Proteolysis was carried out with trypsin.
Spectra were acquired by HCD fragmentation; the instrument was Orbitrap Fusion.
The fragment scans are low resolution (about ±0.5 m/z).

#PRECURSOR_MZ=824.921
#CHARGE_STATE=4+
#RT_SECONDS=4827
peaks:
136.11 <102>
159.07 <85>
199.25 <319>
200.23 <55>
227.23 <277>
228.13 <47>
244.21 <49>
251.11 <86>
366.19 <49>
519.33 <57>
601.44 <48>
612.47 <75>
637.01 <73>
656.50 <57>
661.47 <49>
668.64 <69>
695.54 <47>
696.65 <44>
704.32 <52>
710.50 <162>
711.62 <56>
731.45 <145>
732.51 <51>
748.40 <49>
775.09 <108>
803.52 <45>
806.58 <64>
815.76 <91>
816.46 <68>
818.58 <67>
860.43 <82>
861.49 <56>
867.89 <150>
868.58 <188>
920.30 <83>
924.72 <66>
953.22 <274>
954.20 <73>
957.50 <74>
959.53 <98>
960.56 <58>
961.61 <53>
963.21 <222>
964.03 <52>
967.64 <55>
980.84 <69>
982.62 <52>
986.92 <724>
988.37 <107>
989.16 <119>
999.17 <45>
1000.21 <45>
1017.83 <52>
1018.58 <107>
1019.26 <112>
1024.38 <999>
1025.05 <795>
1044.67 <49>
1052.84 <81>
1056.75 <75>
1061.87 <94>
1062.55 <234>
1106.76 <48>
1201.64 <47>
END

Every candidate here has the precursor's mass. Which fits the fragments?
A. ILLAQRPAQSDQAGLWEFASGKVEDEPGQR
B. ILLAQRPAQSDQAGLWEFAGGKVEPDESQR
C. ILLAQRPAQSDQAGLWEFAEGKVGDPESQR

B, that is, ILLAQRPAQSDQAGLWEFAGGKVEPDESQR. Series b and y, matched ions: 20 for A, 25 for B and 23 for C.

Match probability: 0.99
Assignments: 159.07 [immonium W], 199.25 [a2], 227.23 [b2], 366.19 [y6^2+], 519.33 [y4], 601.44 [y11^2+], 637.01 [y12^2+], 661.47 [b12^2+], 695.54 [b6], 710.50 [y13^2+], 731.45 [y6], 732.51 [y6 13C], 775.09 [y14^2+], 860.43 [y7], 861.49 [y7 13C], 867.89 [y15^2+], 920.30 [y25^3+], 924.72 [y16^2+], 953.22 [y17^2+], 959.53 [y8], 960.56 [y8 13C], 963.21 [y26^3+], 986.92 [y27^3+], 988.37 [y18^2+], 1024.38 [y28^3+], 1052.84 [y19^2+], 1201.64 [y11]